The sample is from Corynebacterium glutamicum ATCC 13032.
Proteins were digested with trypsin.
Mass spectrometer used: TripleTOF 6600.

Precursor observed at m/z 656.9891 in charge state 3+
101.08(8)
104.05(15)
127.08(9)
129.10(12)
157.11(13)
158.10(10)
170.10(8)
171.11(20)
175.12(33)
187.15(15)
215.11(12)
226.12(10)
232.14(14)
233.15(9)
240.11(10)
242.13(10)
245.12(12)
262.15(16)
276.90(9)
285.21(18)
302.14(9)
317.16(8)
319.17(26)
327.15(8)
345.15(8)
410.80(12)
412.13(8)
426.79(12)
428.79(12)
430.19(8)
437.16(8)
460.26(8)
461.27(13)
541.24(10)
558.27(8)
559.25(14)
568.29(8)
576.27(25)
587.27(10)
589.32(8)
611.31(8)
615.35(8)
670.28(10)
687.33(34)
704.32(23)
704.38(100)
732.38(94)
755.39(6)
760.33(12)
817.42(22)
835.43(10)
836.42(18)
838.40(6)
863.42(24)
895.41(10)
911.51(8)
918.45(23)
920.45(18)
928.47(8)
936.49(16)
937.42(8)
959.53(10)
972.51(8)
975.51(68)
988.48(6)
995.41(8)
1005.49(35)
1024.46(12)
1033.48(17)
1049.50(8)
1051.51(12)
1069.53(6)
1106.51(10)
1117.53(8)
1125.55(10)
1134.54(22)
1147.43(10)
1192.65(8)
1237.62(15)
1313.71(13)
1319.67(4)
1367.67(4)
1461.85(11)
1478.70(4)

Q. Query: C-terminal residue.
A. R, arginine.

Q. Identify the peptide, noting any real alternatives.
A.
1. RPYAPFMTSTLQQESGR, probability 0.99

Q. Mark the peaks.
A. 104.05 (immonium M), 157.11 (y1-H2O), 158.10 (y1-NH3), 175.12 (y1), 215.11 (y2-NH3), 232.14 (y2), 302.14 (y3-NH3), 319.17 (y3), 558.27 (y5-H2O), 559.25 (y5-NH3), 568.29 (b5-NH3), 576.27 (y5), 704.32 (y6), 732.38 (b6), 817.42 (y7), 863.42 (b7), 918.45 (y8), 988.48 (y9-NH3), 1005.49 (y9), 1033.48 (b9-H2O), 1051.51 (b9), 1134.54 (b10-H2O)

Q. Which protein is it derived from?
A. DNA topoisomerase 1 (topA, Q8NTJ8), residues 297 to 313.